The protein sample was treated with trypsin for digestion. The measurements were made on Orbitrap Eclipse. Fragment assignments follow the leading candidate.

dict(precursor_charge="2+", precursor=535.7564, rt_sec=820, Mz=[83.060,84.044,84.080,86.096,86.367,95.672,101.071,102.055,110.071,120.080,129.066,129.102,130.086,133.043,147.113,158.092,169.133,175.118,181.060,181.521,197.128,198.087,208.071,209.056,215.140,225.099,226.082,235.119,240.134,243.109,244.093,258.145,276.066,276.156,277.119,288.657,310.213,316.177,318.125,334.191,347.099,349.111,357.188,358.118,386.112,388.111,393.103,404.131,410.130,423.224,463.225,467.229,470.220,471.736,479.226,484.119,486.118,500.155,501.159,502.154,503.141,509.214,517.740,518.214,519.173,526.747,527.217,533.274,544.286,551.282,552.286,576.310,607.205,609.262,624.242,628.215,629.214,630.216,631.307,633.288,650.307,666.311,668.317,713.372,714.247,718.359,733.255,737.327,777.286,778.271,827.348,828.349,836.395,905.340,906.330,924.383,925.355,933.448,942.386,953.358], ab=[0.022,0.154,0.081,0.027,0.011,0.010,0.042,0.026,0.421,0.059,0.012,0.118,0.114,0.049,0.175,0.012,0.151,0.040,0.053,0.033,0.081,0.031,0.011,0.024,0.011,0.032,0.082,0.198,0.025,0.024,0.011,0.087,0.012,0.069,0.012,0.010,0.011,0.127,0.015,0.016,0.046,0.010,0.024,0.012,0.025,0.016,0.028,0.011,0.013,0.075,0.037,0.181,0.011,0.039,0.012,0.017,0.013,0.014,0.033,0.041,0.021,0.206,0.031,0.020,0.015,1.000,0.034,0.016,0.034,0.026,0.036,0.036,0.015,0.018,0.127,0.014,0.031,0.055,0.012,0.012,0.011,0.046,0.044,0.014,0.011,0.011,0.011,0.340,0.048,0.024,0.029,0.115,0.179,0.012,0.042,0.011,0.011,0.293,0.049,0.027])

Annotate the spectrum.
imm(L/I) 86.096
imm(H) 110.071
imm(C(cam)) 133.043
y1-NH3 158.092
internal PV-CO 169.133
y1 175.118
internal PV 197.128
b2 235.119
internal PVI 310.213
b3-H2O 316.177
y2-NH3 318.125
b3 334.191
y8²⁺ 467.229
y4 509.214
precursor-H2O²⁺ 526.747
b5-H2O 544.286
y5 624.242
b7-H2O 718.359
y6 737.327
y7 836.395
y8 933.448

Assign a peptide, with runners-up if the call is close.
HPVIN(deam)SSC(cam)R - 99%

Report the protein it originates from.
Dihydrolipoamide acetyltransferase component of pyruvate dehydrogenase complex (KIW84_065047, A0A9D5A927, Pisum sativum), residues 310 to 318.

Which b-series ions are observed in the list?
b2 and b3.

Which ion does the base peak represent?
The signal at m/z 526.747 is annotated precursor-H2O²⁺: the whole peptide after loss of water.

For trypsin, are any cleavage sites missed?
None were missed.